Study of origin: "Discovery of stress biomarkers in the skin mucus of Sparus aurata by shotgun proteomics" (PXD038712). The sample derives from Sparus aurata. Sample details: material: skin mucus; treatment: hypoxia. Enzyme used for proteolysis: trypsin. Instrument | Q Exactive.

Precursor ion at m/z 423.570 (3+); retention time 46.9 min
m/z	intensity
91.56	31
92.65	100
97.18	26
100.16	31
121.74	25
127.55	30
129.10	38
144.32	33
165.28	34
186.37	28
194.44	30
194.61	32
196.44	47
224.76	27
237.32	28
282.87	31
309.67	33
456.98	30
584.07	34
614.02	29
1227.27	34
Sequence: KKAPPSLEEGGR
Est. probability: 60%
Alternatives: nothing close
Measured neutral mass: 1267.688 Da
Matched peaks: 129.10 b_2++